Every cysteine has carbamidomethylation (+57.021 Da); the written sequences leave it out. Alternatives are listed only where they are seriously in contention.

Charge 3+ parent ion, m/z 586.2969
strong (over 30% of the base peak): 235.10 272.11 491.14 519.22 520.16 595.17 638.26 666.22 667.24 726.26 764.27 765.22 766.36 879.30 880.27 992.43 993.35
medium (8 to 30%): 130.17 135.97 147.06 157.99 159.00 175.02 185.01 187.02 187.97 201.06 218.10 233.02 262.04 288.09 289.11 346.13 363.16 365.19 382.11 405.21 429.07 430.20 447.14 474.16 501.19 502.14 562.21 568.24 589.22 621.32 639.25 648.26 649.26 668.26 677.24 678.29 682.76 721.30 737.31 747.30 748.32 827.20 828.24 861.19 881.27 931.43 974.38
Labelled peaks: y1 175.02; y2 262.04; y3 363.16; y4 491.14; y5 677.24; y6 764.27; y7 879.30; y8 992.43; y12++ 726.26; b2 235.10; b4 405.21; b5 519.22; b6 666.22; b7 765.22; y1-NH3 157.99; y3-NH3 346.13; y4-NH3 474.16; b3-H2O 288.09; b5-H2O 501.19; b6-H2O 648.26; b6-NH3 649.26; a6 638.26; y6-NH3 or b7-H2O 747.30; immonium W 159.00; b7 isotope 766.36; y7 isotope 880.27
Assignment: HPAVNFVIDSWQTSR (confidence 99%)
Molecular formula: C79H117N23O23 | Theoretical neutral mass: 1755.8693 Da | Bonds covered: 13 of 14 | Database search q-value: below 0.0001 | Protein match: Polysaccharide pyruvyl transferase domain-containing protein (Tery_2508, Q111W0) | Location: 239-253 | Observed mass: 1755.869 Da

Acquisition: organism=Trichodesmium erythraeum IMS101. The peptides result from digestion with trypsin. Spectra from Orbitrap Fusion. Fragment tolerance: 0.5 m/z.